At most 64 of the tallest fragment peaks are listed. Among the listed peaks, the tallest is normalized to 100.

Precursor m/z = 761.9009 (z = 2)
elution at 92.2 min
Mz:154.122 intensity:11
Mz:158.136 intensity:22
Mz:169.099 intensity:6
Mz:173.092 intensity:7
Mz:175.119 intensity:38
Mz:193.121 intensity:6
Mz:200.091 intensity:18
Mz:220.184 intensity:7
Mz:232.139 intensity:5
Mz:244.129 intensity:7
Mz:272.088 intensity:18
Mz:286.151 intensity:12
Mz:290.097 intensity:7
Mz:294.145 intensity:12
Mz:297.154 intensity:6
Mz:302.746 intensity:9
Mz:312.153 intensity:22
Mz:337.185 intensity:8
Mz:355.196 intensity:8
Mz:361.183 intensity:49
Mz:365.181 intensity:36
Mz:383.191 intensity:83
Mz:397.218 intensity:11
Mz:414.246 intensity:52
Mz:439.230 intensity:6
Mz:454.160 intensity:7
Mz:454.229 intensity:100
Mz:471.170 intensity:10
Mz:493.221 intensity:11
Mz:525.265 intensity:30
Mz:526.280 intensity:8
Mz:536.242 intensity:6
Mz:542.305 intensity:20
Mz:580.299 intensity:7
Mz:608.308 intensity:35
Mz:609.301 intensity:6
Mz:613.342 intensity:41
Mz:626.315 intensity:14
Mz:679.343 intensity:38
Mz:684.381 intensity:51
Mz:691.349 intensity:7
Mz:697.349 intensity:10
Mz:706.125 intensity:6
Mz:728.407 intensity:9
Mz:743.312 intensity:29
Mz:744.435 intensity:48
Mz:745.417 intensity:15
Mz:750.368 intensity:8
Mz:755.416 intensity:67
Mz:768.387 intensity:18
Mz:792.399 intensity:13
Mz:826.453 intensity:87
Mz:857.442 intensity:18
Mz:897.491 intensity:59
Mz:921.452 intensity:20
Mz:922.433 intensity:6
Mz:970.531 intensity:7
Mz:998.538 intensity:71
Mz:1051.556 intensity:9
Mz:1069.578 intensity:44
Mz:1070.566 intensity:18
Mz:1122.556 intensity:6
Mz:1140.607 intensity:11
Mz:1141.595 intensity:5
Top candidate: (-17.03)-QVTAAATAAAAAQPAAR
Est. probability: 99%
Mods: cyclisation to pyroglutamate on the N-terminus; Elemental formula: C64H107N21O22; Mass error: -1.8 ppm; Explained intensity: 70%; Source protein: Uncharacterized protein (CHLRE_07g341950v5, A0A2K3DKL4); Species: Chlamydomonas reinhardtii; Neutral mass: 1521.787 Da
Fragment matches:
m/z 169.099: internal PA
m/z 173.092: internal TA
m/z 175.119: y1
m/z 244.129: internal TAA
m/z 294.145: b3-H2O
m/z 297.154: internal AQP
m/z 312.153: b3
m/z 355.196: a4
m/z 365.181: b4-H2O
m/z 383.191: b4
m/z 397.218: y4-NH3
m/z 414.246: y4
m/z 454.229: b5
m/z 525.265: b6
m/z 526.280: y12-H2O²⁺
m/z 542.305: y5
m/z 608.308: b7-H2O
m/z 613.342: y6
m/z 626.315: b7
m/z 679.343: b8-H2O
m/z 684.381: y7
m/z 697.349: b8
m/z 755.416: y8
m/z 768.387: b9
m/z 826.453: y9
m/z 897.491: y10
m/z 998.538: y11
m/z 1051.556: y12-H2O
m/z 1069.578: y12
m/z 1140.607: y13

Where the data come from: Origin (species): Chlamydomonas reinhardtii. Cell lysis, protein N-termini and lysines butyrylated with light (wild type) or heavy 13C4 (mutant) NHS-butyrate, 1:1 mixing, ArgC-like trypsin digestion, SCX N-terminal peptide enrichment, methionine oxidation; nanoLC C18, Q Exactive HF DDA top-8. Experimental condition: material: cells; extract: N-terminal peptides enriched by strong cation exchange; mix: wild type (light label) and metacaspase mutant (heavy label). Protease: trypsin. Mass spectrometer: Q Exactive HF. Fragmentation method: HCD.